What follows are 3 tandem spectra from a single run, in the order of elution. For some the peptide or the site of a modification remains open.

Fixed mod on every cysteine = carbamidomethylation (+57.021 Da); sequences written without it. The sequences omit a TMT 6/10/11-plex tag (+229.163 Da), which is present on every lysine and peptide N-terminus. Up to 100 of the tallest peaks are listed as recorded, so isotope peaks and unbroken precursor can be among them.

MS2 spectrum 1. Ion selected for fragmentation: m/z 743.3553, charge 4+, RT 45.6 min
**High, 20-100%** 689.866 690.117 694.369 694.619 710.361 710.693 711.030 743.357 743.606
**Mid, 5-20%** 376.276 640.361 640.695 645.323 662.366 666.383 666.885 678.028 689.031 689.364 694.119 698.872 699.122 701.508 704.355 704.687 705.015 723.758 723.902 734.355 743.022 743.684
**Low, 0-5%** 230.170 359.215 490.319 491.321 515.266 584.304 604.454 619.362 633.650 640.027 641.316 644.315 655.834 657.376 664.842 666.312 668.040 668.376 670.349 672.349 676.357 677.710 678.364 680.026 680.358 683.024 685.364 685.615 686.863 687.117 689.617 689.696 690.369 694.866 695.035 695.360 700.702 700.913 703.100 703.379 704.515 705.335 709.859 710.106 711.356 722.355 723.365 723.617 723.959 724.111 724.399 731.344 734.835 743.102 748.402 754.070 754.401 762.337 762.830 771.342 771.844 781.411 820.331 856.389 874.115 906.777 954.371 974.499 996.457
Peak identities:
- y1, 376.276
- y3, 619.362
- y4, 748.402
- y6, 974.499
- y7^2, 666.383
- y8^2, 723.902
- y9^2, 781.411
- y10^3, 640.361
- y11^3, 700.702
- b1, 359.215
- b8^2, 762.830
- b9^2, 820.331
- b10^3, 666.312
- y7-18^2, 657.376
- b3-98, 515.266
- b4-98, 644.315
- b6-98, 954.371
- b9-98^2, 771.342
- parent^4, 743.357
- whole tag, 230.170
- y10^3 13C, 640.695
- y7^2 13C, 666.885
- y8^2 13C, 724.399
- parent^4 13C, 743.606
- b9-98^2 13C, 771.844
Putative peptide: ES[Phospho]SEET[Phospho]KDDKPEENEK, 45%; alternatively ESS[Phospho]EET[Phospho]KDDKPEENEK, 40%
Localization is not certain.

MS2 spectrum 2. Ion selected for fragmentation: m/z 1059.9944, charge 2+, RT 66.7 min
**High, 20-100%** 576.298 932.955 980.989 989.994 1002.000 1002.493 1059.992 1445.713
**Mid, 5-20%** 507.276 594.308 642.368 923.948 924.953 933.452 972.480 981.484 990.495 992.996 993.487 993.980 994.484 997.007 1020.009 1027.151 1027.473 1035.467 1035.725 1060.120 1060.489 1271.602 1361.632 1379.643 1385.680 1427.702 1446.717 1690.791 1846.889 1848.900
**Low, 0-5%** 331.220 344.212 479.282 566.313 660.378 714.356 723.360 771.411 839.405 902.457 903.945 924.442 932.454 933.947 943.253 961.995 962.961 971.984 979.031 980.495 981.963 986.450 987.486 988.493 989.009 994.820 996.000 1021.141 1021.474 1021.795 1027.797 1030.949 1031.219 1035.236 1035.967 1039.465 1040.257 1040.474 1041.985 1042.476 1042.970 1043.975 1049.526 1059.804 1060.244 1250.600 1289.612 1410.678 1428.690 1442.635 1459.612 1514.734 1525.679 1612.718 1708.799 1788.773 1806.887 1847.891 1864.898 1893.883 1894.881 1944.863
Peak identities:
- y2, 331.220
- y12, 1525.679
- y13, 1612.718
- b1, 344.212
- b2, 507.276
- b3, 594.308
- b6, 902.457
- b7, 1049.526
- b9, 1250.600
- b10, 1379.643
- b13, 1788.773
- b14, 1944.863
- y5-98, 642.368
- y6-98, 771.411
- y8-98, 972.480
- y12-98, 1427.702
- y12-98^2, 714.356
- y13-98, 1514.734
- y14-98^2, 839.405
- b3-18, 576.298
- b10-18, 1361.632
- b13-98, 1690.791
- b14-98, 1846.889
- b14-98^2, 923.948
- a2, 479.282
- a3, 566.313
- parent^2, 1059.992
- b14-98^2 13C, 924.442
- parent^2 13C, 1060.489
- b14-98 13C, 1847.891
Putative peptide: NYSPPNFSNES[Phospho]IERR, 90%; alternatively NYSPPNFS[Phospho]NESIERR, 5%
Localization is not certain.
Backbone bonds with an ion: 9 of 14

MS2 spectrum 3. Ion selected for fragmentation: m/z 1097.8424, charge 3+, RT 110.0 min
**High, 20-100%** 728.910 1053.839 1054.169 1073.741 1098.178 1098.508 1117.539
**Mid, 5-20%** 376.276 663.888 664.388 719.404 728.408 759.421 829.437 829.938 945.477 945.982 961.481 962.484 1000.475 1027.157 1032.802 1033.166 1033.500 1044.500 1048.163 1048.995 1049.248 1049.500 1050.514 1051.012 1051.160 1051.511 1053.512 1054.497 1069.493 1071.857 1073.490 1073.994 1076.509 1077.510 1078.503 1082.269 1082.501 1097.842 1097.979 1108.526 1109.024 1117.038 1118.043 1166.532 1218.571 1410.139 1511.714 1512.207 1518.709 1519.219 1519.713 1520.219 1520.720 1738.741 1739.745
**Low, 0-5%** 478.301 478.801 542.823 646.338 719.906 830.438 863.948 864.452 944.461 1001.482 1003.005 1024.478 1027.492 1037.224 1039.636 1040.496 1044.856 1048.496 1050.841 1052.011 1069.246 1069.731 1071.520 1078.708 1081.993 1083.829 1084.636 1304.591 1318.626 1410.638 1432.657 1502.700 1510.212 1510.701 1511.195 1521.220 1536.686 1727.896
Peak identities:
- y1, 376.276
- y5^2, 478.301
- y6, 1084.636
- y6^2, 542.823
- y8^2, 663.888
- y9^2, 728.408
- y11^2, 829.437
- b4, 646.338
- b5, 759.421
- b7, 961.481
- b8, 1076.509
- b10, 1304.591
- y9-18^2, 719.404
- y12-98^2, 863.948
- y13-98^2, 945.477
- y16-98^2, 1117.038
- b7-17, 944.461
- b12-98, 1536.686
- b14-98, 1738.741
- parent^3, 1097.842
- y5^2 13C, 478.801
- y8^2 13C, 664.388
- y9-18^2 13C, 719.906
- y9^2 13C, 728.910
- y11^2 13C, 829.938
- y11^2 13C2, 830.438
- y12-98^2 13C, 864.452
- y13-98^2 13C, 945.982
- b7 13C, 962.484
- b8 13C, 1077.510
- b14-98 13C, 1739.745
Putative peptide: TNNSLSDDNNYS[Phospho]SDELEEFYLRK, 90%; alternatively TNNSLSDDNNYSS[Phospho]DELEEFYLRK, 10%
Localization is not certain.
Backbone bonds with an ion: 11 of 22

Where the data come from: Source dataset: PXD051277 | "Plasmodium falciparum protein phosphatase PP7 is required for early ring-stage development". The origin of the sample is Plasmodium falciparum 3D7. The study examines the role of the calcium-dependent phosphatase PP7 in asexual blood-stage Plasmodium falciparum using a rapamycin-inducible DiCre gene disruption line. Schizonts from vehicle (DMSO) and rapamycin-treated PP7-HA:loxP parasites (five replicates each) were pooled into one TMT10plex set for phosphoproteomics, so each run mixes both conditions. Experimental condition: strain: 3D7 DiCre PP7-HA:loxP; material: schizonts (saponin-lysed parasite pellet); medium: RPMI 1640 with Albumax II in human erythrocytes; extract: SMOAC phosphopeptide enrichment, basic reversed-phase fractionation; tmt channels: vehicle (DMSO) vs rapamycin-induced PP7 disruption, 5 each; fraction: fraction 4. Proteins were proteolysed with trypsin. The spectra come from Orbitrap Eclipse, and fragmentation was by CID.